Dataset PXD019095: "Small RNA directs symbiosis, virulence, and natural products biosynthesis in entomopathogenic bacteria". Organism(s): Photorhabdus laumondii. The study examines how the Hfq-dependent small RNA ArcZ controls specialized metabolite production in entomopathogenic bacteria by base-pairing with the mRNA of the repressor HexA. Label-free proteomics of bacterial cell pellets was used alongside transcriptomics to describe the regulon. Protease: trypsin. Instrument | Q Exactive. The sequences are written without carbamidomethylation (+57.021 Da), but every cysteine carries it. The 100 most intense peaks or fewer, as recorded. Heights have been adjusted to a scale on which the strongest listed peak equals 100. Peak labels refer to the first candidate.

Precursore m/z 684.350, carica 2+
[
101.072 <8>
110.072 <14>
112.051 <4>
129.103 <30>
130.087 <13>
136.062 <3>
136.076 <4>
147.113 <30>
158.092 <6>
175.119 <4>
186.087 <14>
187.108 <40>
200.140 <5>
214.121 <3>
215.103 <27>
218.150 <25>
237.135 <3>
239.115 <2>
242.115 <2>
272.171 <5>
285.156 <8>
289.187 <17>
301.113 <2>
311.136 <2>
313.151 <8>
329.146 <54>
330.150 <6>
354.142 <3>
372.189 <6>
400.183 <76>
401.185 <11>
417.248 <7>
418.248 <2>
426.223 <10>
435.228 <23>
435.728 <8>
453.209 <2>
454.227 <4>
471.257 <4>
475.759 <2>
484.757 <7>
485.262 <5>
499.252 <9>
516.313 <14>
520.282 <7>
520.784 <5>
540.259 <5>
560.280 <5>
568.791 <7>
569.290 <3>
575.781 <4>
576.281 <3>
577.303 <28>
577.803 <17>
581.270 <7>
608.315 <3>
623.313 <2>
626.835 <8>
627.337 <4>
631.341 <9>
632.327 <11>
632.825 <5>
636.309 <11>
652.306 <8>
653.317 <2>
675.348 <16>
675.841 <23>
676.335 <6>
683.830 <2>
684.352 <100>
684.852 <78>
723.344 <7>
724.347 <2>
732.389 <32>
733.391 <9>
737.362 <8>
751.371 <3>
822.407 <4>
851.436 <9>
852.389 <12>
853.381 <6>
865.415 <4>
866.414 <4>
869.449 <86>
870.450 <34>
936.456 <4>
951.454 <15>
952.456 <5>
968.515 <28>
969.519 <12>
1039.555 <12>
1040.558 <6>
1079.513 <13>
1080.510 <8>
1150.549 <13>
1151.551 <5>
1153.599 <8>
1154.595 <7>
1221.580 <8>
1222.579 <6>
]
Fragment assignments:
684.352,p^2
869.449,y8
684.852,p^2 M+1
400.183,b4
329.146,b3
187.108,a2
870.450,y8 M+1
732.389,y7
129.103,y1-18
147.113,y1
968.515,y9
577.303,y11^2
215.103,b2
218.150,y2
675.841,p-17^2
435.228,y8^2
289.187,y3
577.803,y11^2 M+1
675.348,p-18^2
951.454,b9
110.072,imm(H)
186.087,int NA
516.313,y5
130.087,y1-17
1079.513,b10
1150.549,b11
852.389,b8
969.519,y9 M+1
1039.555,y10
401.185,b4 M+1
636.309,b6
426.223,y8-18^2
499.252,b5
851.436,y8-18
733.391,y7 M+1
631.341,y6
1080.510,b10 M+1
626.835,y12^2
285.156,int VNA
435.728,y8^2 M+1
737.362,b7
1153.599,y11
1221.580,b12
101.072,imm(Q)
520.282,y10^2
1154.595,y11 M+1
417.248,y4
568.791,y11-17^2
158.092,int NA-28
330.150,b3 M+1
676.335,p-17^2 M+1
1040.558,y10 M+1
853.381,b8 M+1
1222.579,b12 M+1
372.189,a4
540.259,b10^2
952.456,b9 M+1
1151.551,b11 M+1
200.140,y2-18
520.784,y10^2 M+1
471.257,a5
627.337,y12^2 M+1
575.781,b11^2
576.281,b11^2 M+1
608.315,a6
354.142,int HTD
569.290,y11-17^2 M+1
237.135,int VH
214.121,int VN
311.136,b3-18
418.248,y4 M+1
239.115,int HT
475.759,y9-18^2
453.209,int VHTD
Leading candidate: DVNAVHTDVQAAK
Estimated probability: 99%
Monoisotopic mass: 1366.6841 Da
Protein match: Major outer membrane lipoprotein Lpp (lpp, Q7N3U8)
Position in protein: 47-59
Protein's organism: Photorhabdus laumondii
Neutral mass: 1366.685 Da